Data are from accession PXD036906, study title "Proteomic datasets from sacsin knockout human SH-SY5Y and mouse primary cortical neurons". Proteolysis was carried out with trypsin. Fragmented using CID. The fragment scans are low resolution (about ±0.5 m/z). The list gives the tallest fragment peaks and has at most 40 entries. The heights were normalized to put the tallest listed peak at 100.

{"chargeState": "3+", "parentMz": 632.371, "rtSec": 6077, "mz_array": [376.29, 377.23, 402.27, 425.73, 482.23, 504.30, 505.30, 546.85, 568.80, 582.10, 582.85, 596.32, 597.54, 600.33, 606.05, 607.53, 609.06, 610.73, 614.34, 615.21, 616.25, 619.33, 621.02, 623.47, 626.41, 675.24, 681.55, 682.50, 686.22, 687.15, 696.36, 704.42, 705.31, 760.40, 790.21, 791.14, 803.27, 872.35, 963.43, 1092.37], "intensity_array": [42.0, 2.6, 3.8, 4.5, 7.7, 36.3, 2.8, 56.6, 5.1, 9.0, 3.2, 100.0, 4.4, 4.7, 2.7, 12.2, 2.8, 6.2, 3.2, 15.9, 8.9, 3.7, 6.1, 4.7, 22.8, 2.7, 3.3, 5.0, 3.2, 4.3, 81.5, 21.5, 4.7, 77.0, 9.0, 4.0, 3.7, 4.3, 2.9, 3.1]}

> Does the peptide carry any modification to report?
Yes, it carries a TMT 6/10/11-plex tag on the N-terminus and a TMT 6/10/11-plex tag on K12.

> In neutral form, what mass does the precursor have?
1894.091 Da, from (m/z − 1.00728) × 3.

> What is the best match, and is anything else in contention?
[TMT6plex]-HLQELLEVAEQK[TMT6plex]
How sure: confident

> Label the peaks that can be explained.
596.32 -> b8^2, 696.36 -> b10^2, 760.40 -> b11^2, 546.85 -> b7^2, 376.29 -> y1, 504.30 -> y2, 626.41 -> precursor-H2O^3, 704.42 -> y4, 615.21 -> y3-H2O, 482.23 -> b6^2, 705.31 -> y4 M+1, 425.73 -> b5^2, 402.27 -> y5^2, 963.43 -> b6, 505.30 -> y2 M+1, 377.23 -> y1 M+1

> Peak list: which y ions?
y1, y2, y4 and y5.

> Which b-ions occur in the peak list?
b5, b6, b7, b8, b10 and b11.